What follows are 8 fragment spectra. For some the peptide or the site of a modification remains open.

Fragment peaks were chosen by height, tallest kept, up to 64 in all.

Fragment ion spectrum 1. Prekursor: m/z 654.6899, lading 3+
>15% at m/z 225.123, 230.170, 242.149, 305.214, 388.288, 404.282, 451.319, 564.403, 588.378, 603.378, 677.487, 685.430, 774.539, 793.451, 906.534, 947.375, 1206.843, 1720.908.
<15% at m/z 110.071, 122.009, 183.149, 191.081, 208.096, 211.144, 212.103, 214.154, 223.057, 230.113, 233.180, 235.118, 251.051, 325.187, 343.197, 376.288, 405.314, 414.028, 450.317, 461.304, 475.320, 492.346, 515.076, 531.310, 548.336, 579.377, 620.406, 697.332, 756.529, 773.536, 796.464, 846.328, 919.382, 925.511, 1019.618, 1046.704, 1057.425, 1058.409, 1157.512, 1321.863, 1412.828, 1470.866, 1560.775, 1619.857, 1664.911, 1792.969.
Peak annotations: {"y1": 451.32, "y2": 564.40, "y3": 677.49, "y4": 774.54, "y5": 1206.84, "y6": 1321.86, "y7": 1470.87, "y8": 1619.86, "y9": 1720.91, "b2": 242.15, "b3": 343.20, "y4-18": 756.53, "b2-17": 225.12, "b3-18": 325.19, "a2": 214.15, "internal-PL-28": 183.15, "internal-PL": 211.14, "internal-QT-18": 212.10, "internal-TC[+45.9877]-28": 223.06, "internal-QT": 230.11, "internal-TC[+45.9877]": 251.05, "internal-C[+45.9877]C[+45.9877]D": 414.03, "internal-TC[+45.9877]C[+45.9877]D": 515.08, "internal-DK[+304.2071]": 548.34, "internal-C[+45.9877]DK[+304.2071]": 697.33, "internal-C[+45.9877]C[+45.9877]DK[+304.2071]": 846.33, "tag ion": 305.21}
Assignment: LQTC[+45.9877]C[+45.9877]DK[+304.2071]PLLK[+304.2071]
Assignment confidence: fairly confident
Not ruled out: none in contention

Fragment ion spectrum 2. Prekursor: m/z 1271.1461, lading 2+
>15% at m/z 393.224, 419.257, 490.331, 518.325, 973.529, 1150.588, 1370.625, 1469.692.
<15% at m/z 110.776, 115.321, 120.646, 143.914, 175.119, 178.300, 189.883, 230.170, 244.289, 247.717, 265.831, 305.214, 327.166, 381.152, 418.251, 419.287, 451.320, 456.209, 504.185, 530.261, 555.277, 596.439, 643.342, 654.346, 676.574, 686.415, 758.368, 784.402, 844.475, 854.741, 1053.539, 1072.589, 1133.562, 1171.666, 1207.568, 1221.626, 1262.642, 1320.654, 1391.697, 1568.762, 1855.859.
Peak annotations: {"y1": 175.12, "y3": 393.22, "y6": 784.40, "y9": 1053.54, "y10": 1150.59, "y11": 1221.63, "y12": 1370.63, "y13": 1469.69, "y14": 1568.76, "y17": 1855.86, "b1": 419.26, "b2": 518.33, "b4": 686.42, "b6": 844.48, "b7": 973.53, "b8": 1072.59, "b9": 1171.67, "b10": 1320.65, "b11": 1391.70, "y10-17": 1133.56, "a2": 490.33, "p-17(2+)": 1262.64, "internal-PAGT": 327.17, "internal-PAGTE": 456.21, "internal-PPTAY": 530.26, "internal-PAGTEV": 555.28, "internal-PPTAYI": 643.34, "tag ion": 305.21}
Assignment: [+304.2071]-NVPAGTEVVC[+45.9877]APPTAYIDFAR
Assignment confidence: fairly confident
Not ruled out: none in contention

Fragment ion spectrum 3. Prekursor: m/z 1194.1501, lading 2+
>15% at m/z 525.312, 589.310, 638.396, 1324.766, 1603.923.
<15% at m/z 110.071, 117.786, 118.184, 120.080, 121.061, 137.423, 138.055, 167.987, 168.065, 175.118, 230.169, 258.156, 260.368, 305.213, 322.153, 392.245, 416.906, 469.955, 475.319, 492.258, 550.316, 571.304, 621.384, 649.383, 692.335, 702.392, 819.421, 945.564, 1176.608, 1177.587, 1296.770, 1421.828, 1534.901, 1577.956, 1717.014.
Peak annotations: {"y1": 175.12, "y2": 322.15, "y4": 492.26, "y5": 589.31, "y6": 702.39, "b1": 392.25, "b3": 550.32, "b4": 649.38, "b7": 1324.77, "b8": 1421.83, "b9": 1534.90, "y2-64": 258.16, "y5-64": 525.31, "y6-64": 638.40, "a4": 621.38, "a7": 1296.77, "tag ion": 305.21}
Assignment: [+304.2071]-SASVNK[+304.2071]EPIC[+45.9877]LPGIM[+15.9949]R selected as M+2
Assignment confidence: fairly confident
Not ruled out: none in contention

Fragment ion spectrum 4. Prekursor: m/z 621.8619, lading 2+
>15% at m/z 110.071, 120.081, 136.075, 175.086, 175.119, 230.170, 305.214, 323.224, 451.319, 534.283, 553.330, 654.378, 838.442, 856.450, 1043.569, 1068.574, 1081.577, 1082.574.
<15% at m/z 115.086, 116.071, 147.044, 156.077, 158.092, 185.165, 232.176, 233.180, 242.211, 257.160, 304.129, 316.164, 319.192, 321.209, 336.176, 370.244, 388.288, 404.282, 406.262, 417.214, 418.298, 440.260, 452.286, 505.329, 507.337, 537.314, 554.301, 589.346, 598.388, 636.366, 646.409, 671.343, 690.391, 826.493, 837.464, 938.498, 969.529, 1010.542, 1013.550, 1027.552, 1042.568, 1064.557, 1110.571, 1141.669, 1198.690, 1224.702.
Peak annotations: {"y1": 175.12, "y4": 589.35, "y5": 690.39, "y6": 837.46, "b1": 406.26, "b2": 553.33, "b3": 654.38, "b4": 856.45, "b5": 969.53, "y1-17": 158.09, "y2-17": 257.16, "y3-17": 370.24, "b3-18": 636.37, "b4-18": 838.44, "internal-TW(+15.99)L": 417.21, "F immonium": 120.08, "tag ion": 305.21}
Assignment: (+304.21)-TFTW(+15.99)LVR
Assignment confidence: fairly confident
Not ruled out: none in contention

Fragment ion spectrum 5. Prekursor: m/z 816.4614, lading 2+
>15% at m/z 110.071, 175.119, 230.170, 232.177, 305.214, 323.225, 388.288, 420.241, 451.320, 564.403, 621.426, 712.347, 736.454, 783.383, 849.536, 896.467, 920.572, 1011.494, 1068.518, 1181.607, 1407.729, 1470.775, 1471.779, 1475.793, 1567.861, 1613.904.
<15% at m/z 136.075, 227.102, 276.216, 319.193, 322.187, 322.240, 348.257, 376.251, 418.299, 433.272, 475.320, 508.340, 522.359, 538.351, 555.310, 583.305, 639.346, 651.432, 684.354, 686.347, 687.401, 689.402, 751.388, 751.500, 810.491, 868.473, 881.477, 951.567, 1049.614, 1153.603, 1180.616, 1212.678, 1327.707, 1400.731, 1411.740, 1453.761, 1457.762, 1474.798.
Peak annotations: {"y1": 451.32, "y2": 564.40, "y3": 621.43, "y4": 736.45, "y5": 849.54, "y6": 920.57, "y7": 1049.61, "y8": 1212.68, "b1": 420.24, "b2": 583.31, "b3": 712.35, "b4": 783.38, "b5": 896.47, "b6": 1011.49, "b7": 1068.52, "b8": 1181.61, "a2": 555.31, "a3": 684.35, "a5": 868.47, "a8": 1153.60, "Y immonium": 136.08, "tag ion": 305.21}
Assignment: (+304.21)-DYEALN(+0.98)GLK(+304.21)
Assignment confidence: confident
Not ruled out: none in contention

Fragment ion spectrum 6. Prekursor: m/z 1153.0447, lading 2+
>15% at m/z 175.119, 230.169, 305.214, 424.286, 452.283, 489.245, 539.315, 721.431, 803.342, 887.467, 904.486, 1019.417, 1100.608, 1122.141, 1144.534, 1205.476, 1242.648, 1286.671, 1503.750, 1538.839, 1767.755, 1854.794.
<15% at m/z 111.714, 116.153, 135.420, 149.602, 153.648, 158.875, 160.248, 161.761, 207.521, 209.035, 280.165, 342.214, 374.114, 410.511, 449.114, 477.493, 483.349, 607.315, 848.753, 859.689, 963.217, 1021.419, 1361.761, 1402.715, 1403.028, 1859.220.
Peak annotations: {"y1": 175.12, "y4": 607.32, "y7": 904.49, "y9": 1100.61, "y11": 1286.67, "b1": 452.28, "b2": 539.32, "b4": 803.34, "b6": 1019.42, "b8": 1205.48, "y3-17": 489.25, "y7-17": 887.47, "a1": 424.29, "p-17(2+)": 1144.53, "tag ion": 305.21}
Assignment: [+304.2071]-FSC[+45.9877]DTDGEPVPTVTW[+31.9898]LR
Assignment confidence: tentative
Not ruled out: none in contention

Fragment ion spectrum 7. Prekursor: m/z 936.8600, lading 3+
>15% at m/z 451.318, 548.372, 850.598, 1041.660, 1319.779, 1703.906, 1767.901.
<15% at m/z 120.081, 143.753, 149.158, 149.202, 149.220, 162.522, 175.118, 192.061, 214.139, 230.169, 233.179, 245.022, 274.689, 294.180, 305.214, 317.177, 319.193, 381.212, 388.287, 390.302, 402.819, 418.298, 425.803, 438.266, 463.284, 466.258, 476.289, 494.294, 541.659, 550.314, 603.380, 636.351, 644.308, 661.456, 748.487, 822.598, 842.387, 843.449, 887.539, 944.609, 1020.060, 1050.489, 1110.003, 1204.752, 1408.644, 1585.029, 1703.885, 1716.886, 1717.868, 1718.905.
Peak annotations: {"y1": 451.32, "y2": 548.37, "y2(2+)": 274.69, "y3": 661.46, "y4": 748.49, "y6": 944.61, "y7": 1041.66, "b1": 418.30, "b2": 850.60, "b2(2+)": 425.80, "b5": 1204.75, "b6": 1319.78, "b10": 1767.90, "b10-64": 1703.91, "a1": 390.30, "a2": 822.60, "internal-PPV": 294.18, "internal-PPVS": 381.21, "internal-PPVSL": 494.29, "tag ion": 305.21}
Assignment: (+304.21)-LK(+304.21)PQEN(+0.98)GM(+15.99)EDPPVSLPK(+304.21)
Assignment confidence: confident
Not ruled out: none in contention

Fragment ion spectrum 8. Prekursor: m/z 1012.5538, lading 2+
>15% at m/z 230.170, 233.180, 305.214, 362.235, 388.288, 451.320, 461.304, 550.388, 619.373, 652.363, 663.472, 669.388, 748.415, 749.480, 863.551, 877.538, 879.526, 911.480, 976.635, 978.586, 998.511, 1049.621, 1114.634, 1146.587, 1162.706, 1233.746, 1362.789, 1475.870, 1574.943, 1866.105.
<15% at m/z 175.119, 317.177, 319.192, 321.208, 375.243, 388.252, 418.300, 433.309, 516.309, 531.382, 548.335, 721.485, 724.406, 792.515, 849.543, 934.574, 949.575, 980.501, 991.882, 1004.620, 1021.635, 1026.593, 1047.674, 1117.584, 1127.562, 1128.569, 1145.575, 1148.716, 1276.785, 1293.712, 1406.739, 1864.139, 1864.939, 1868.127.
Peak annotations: {"y1": 451.32, "y2": 669.39, "y4": 879.53, "y5": 1026.59, "b1": 362.24, "b2": 461.30, "b3": 548.34, "b4": 619.37, "b5": 748.42, "b6": 911.48, "b7": 998.51, "b8": 1145.58, "y2-17": 652.36, "b7-18": 980.50, "b8-18": 1127.56, "a2": 433.31, "a8": 1117.58, "tag ion": 305.21}
Assignment: (+304.21)-GVSAEYSFPLW(+31.99)K(+304.21)
Assignment confidence: fairly confident
Not ruled out: none in contention

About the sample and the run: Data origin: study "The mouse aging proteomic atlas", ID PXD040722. Organism of origin: Mus musculus. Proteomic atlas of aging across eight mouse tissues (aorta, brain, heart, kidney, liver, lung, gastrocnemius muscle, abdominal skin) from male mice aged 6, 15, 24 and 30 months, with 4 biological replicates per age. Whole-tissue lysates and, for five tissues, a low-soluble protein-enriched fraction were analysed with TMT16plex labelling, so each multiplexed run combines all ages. Protease used: trypsin. The mass spectrometer used for acquisition was Orbitrap Fusion Lumos.